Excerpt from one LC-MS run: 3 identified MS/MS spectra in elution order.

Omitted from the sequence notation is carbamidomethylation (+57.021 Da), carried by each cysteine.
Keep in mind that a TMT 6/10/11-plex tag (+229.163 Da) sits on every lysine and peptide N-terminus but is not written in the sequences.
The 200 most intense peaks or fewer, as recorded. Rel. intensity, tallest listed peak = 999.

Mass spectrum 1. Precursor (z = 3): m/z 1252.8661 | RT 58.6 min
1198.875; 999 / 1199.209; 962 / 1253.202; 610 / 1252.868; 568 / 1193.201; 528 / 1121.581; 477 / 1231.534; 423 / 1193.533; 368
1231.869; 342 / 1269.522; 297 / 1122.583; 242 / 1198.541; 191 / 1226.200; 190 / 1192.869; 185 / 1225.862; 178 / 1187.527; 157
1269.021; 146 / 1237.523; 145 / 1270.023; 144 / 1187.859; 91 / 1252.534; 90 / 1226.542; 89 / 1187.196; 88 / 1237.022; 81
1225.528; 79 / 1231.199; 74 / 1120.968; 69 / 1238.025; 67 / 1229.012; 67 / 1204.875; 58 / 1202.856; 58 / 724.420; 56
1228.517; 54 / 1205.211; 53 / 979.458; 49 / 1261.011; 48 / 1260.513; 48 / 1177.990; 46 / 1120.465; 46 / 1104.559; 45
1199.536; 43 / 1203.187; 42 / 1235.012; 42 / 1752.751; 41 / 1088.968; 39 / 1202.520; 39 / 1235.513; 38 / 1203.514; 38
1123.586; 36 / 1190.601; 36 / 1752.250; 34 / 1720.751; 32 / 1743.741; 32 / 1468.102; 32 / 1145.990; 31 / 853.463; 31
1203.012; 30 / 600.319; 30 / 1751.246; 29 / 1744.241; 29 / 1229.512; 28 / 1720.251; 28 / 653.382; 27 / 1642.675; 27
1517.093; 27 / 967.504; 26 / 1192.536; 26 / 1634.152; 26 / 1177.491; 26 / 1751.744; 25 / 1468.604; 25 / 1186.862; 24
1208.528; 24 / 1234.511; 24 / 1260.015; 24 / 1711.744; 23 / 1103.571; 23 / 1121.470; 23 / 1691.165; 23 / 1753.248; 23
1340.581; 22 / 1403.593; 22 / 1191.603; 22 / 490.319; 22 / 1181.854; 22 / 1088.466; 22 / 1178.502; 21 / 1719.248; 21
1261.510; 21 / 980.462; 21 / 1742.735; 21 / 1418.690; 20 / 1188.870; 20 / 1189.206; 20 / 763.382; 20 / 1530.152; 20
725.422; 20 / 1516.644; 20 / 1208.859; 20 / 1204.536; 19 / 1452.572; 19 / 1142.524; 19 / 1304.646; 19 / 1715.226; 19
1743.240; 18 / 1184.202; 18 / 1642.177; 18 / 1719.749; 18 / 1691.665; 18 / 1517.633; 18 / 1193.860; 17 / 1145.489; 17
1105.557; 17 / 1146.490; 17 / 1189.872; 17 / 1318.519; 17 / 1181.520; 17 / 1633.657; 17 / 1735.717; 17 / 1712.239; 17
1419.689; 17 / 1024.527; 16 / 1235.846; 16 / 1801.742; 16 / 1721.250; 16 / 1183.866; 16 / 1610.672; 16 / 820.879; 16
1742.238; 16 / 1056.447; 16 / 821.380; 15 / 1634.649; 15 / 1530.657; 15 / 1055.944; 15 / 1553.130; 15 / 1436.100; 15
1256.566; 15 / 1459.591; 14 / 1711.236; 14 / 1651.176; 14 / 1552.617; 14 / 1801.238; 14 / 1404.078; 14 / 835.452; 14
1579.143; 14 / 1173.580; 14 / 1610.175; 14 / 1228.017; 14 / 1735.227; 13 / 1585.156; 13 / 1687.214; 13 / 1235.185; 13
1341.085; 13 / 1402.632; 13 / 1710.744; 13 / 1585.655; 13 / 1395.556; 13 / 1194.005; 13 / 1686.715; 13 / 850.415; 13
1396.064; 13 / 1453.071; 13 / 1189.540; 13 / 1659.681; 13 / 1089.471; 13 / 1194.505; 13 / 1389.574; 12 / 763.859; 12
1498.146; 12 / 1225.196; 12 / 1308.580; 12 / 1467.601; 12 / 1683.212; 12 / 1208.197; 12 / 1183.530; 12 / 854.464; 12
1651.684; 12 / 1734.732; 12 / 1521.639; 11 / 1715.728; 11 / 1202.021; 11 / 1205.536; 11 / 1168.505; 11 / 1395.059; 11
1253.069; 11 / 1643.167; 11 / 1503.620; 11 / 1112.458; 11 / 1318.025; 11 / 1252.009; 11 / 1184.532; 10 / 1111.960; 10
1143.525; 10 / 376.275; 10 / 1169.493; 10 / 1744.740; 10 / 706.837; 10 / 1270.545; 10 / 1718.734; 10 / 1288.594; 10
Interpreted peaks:
| m/z | ion |
|---|---|
| 376.275 | y1 |
| 490.319 | y2 |
| 653.382 | y3 |
| 724.420 | y4 |
| 853.463 | y5 |
| 967.504 | y6 |
| 1024.527 | y7 |
| 1121.581 | y8 |
| 1402.632 | y10 |
| 600.319 | b4 |
| 763.382 | b5 |
| 850.415 | b6 |
| 979.458 | b7 |
| 1142.524 | b8 |
| 1256.566 | b9 |
| 706.837 | b10++ |
| 763.859 | b11++ |
| 820.879 | b12++ |
| 1055.944 | b15++ |
| 1120.465 | b16++ |
| 1177.491 | b17++ |
| 1234.511 | b18++ |
| 835.452 | y5-H2O |
| 1103.571 | y8-H2O |
| 1104.559 | y8-NH3 |
| 1190.601 | y9-H3PO4 |
| 1304.646 | y10-H3PO4 |
| 1418.690 | y11-H3PO4 |
| 1111.960 | b16-NH3++ |
| 1269.021 | b19-H3PO4++ |
| 1467.601 | b23-H3PO4++ |
| 1231.199 | p-CH4SO+++ |
| 1252.534 | p+++ |
| 725.422 | y4 M+1 |
| 821.380 | b12++ M+1 |
| 854.464 | y5 M+1 |
| 980.462 | b7 M+1 |
| 1056.447 | b15++ M+1 |
| 1105.557 | y8-NH3 M+1 |
| 1112.458 | b16-NH3++ M+1 |
| 1120.968 | b16++ M+1 |
| 1121.470 | b16++ M+2 |
| 1122.583 | y8 M+1 |
| 1123.586 | y8 M+2 |
| 1143.525 | b8 M+1 |
| 1177.990 | b17++ M+1 |
| 1178.502 | b17++ M+2 |
| 1191.603 | y9-H3PO4 M+1 |
| 1231.534 | p-CH4SO+++ M+1 |
| 1231.869 | p-CH4SO+++ M+2 |
| 1235.012 | b18++ M+1 |
| 1235.513 | b18++ M+2 |
| 1252.868 | p+++ M+1 |
| 1253.202 | p+++ M+2 |
| 1269.522 | b19-H3PO4++ M+1 |
| 1270.023 | b19-H3PO4++ M+2 |
| 1419.689 | y11-H3PO4 M+1 |
| 1468.102 | b23-H3PO4++ M+1 |
| 1468.604 | b23-H3PO4++ M+2 |
Best candidate: GPSEYSEYNRNNM[Oxidation]CYENNS[Phospho]PGNEAYNK at M+1 (good)
Mods: oxidation on M13 and phosphorylation on S19
Formula: C148[13C]8H230N41[15N]2O59PS2
Backbone bonds with an ion: 21 of 26
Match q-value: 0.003

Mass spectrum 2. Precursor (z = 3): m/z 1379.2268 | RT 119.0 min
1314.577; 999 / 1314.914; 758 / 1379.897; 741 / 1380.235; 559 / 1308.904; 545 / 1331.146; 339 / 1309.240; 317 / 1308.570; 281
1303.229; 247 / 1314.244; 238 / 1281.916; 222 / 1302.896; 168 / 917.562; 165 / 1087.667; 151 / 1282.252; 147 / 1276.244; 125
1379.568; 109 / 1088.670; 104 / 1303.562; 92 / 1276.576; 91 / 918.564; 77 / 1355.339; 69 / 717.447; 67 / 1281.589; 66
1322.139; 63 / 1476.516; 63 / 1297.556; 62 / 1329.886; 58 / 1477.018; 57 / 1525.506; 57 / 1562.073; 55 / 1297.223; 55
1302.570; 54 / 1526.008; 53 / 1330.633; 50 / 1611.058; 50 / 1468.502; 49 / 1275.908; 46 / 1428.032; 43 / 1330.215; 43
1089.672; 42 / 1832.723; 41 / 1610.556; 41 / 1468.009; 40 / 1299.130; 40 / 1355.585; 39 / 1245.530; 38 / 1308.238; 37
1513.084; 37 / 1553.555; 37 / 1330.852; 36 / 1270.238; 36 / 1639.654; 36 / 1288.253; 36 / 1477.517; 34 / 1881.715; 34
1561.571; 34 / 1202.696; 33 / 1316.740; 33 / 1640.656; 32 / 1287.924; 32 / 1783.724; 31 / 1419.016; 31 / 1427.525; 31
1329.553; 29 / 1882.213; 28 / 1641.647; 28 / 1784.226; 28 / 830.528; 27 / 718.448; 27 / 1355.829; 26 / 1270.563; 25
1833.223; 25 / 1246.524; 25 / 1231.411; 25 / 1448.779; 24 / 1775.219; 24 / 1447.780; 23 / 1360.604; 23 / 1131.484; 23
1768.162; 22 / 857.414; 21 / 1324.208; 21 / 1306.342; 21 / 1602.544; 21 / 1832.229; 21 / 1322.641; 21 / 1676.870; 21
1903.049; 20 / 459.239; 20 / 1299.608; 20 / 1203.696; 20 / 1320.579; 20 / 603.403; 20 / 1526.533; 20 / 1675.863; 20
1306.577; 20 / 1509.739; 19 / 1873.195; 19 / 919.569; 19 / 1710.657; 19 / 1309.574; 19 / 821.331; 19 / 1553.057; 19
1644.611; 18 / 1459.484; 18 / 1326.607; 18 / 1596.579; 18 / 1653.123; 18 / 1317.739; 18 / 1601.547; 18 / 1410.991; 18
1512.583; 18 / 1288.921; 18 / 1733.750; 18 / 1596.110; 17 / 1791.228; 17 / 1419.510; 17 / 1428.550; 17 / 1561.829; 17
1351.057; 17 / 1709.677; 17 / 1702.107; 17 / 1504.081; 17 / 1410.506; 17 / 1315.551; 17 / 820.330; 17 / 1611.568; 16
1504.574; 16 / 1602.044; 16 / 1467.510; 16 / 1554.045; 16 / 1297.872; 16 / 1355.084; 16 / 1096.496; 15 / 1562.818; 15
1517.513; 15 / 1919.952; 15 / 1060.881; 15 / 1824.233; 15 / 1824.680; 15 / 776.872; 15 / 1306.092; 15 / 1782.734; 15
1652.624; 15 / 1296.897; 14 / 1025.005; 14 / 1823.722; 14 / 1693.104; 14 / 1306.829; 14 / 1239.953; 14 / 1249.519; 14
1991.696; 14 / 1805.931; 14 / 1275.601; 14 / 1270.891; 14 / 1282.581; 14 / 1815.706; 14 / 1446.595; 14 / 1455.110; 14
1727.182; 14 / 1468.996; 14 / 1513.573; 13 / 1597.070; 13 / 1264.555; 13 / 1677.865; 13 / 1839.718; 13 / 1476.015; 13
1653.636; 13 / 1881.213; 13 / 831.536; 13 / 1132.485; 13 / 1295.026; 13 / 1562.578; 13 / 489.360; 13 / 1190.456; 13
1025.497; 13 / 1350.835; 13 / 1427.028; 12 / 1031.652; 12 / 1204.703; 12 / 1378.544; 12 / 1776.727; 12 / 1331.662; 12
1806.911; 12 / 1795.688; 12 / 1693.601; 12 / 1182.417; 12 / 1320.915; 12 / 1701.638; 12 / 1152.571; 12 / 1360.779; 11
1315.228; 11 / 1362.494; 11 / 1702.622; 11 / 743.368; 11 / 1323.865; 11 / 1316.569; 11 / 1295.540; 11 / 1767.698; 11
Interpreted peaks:
| m/z | ion |
|---|---|
| 489.360 | y2 |
| 603.403 | y3 |
| 717.447 | y4 |
| 830.528 | y5 |
| 917.562 | y6 |
| 1087.667 | y8 |
| 1202.696 | y9 |
| 1316.740 | y10 |
| 1447.780 | y11 |
| 1561.829 | y12 |
| 1675.863 | y13 |
| 459.239 | b2 |
| 743.368 | b4 |
| 857.414 | b5 |
| 1131.484 | b7 |
| 1245.530 | b8 |
| 1639.654 | b11 |
| 820.330 | b11++ |
| 1287.924 | b18++ |
| 1476.015 | b22-H3PO4++ |
| 1601.547 | b24-NH3++ |
| 718.448 | y4 M+1 |
| 831.536 | y5 M+1 |
| 918.564 | y6 M+1 |
| 919.569 | y6 M+2 |
| 1088.670 | y8 M+1 |
| 1089.672 | y8 M+2 |
| 1132.485 | b7 M+1 |
| 1203.696 | y9 M+1 |
| 1204.703 | y9 M+2 |
| 1246.524 | b8 M+1 |
| 1317.739 | y10 M+1 |
| 1448.779 | y11 M+1 |
| 1602.044 | b24-NH3++ M+1 |
| 1602.544 | b24-NH3++ M+2 |
| 1640.656 | b11 M+1 |
| 1641.647 | b11 M+2 |
| 1676.870 | y13 M+1 |
| 1677.865 | y13 M+2 |
Best candidate: NDHFNCNNS[Phospho]NIS[Phospho]S[Phospho]DENENNMNDGISINNIK (good)
Mods: phosphorylation on S9, phosphorylation on S12 and phosphorylation on S13
Formula: C151[13C]8H252N47[15N]2O70P3S2
Backbone bonds with an ion: 17 of 29
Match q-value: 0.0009

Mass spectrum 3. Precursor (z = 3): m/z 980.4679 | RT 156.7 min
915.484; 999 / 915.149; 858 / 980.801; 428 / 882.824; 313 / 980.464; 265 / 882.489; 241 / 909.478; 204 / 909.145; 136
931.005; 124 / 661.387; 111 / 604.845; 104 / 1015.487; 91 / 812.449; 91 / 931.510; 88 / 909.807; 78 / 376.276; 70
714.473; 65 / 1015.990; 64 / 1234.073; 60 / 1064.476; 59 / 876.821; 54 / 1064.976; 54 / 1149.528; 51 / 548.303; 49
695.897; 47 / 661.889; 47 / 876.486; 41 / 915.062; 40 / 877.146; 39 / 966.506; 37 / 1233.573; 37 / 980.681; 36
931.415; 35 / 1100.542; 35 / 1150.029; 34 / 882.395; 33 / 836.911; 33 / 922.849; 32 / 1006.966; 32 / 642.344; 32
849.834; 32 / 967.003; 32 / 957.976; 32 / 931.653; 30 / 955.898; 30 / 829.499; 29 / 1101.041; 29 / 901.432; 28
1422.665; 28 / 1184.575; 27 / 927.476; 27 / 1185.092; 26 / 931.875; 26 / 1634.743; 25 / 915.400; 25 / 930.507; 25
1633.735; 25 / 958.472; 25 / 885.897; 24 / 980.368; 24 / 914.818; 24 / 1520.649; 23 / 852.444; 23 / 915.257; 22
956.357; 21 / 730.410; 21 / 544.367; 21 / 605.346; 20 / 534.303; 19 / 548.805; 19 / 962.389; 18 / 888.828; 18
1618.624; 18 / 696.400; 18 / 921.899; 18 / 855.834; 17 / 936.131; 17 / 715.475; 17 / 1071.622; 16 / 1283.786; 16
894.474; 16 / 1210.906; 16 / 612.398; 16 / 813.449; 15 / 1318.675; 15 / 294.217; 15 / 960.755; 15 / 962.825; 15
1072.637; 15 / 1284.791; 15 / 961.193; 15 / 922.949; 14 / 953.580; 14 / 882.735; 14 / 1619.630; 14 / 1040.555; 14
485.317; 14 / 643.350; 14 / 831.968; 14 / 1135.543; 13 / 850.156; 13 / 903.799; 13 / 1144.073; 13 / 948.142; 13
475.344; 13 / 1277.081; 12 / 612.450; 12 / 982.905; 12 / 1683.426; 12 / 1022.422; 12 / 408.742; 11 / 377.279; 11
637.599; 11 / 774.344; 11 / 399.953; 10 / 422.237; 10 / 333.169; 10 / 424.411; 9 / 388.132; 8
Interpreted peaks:
| m/z | ion |
|---|---|
| 376.276 | y1 |
| 475.344 | y2 |
| 642.344 | y3 |
| 812.449 | y5 |
| 927.476 | y6 |
| 1040.555 | y7 |
| 1618.624 | y11 |
| 294.217 | b1++ |
| 548.303 | b5++ |
| 604.845 | b6++ |
| 661.387 | b7++ |
| 885.897 | b10++ |
| 1006.966 | b12++ |
| 1064.476 | b13++ |
| 1149.528 | b15++ |
| 544.367 | y3-H3PO4 |
| 714.473 | y5-H3PO4 |
| 829.499 | y6-H3PO4 |
| 1071.622 | y8-H3PO4 |
| 1520.649 | y11-H3PO4 |
| 1633.735 | y12-H3PO4 |
| 612.398 | b7-H3PO4++ |
| 695.897 | b8-H3PO4++ |
| 836.911 | b10-H3PO4++ |
| 901.432 | b11-H3PO4++ |
| 957.976 | b12-H3PO4++ |
| 1015.487 | b13-H3PO4++ |
| 1100.542 | b15-H3PO4++ |
| 1233.573 | b17-H3PO4++ |
| 980.464 | p+++ |
| 377.279 | y1 M+1 |
| 548.805 | b5++ M+1 |
| 605.346 | b6++ M+1 |
| 643.350 | y3 M+1 |
| 661.889 | b7++ M+1 |
| 696.400 | b8-H3PO4++ M+1 |
| 715.475 | y5-H3PO4 M+1 |
| 813.449 | y5 M+1 |
| 958.472 | b12-H3PO4++ M+1 |
| 980.801 | p+++ M+1 |
| 1015.990 | b13-H3PO4++ M+1 |
| 1064.976 | b13++ M+1 |
| 1101.041 | b15-H3PO4++ M+1 |
| 1150.029 | b15++ M+1 |
| 1234.073 | b17-H3PO4++ M+1 |
| 1619.630 | y11 M+1 |
| 1634.743 | y12-H3PO4 M+1 |
Best candidate: KNS[Phospho]NIILS[Phospho]S[Phospho]DEIDGIS[Phospho]VK (good)
Mods: phosphorylation on S3, phosphorylation on S8, phosphorylation on S9 and phosphorylation on S16
Formula: C106[13C]12H206N25[15N]3O49P4
Backbone bonds with an ion: 11 of 17
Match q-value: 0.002

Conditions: Derived from Plasmodium falciparum 3D7. Experimental condition: strain: 3D7 DiCre PP7-HA:loxP; material: schizonts (saponin-lysed parasite pellet); medium: RPMI 1640 with Albumax II in human erythrocytes; extract: SMOAC phosphopeptide enrichment, basic reversed-phase fractionation; tmt channels: vehicle (DMSO) vs rapamycin-induced PP7 disruption, 5 each; fraction: fraction 4. The proteins were cleaved with trypsin. MS instrument: Orbitrap Eclipse | fragmentation: CID.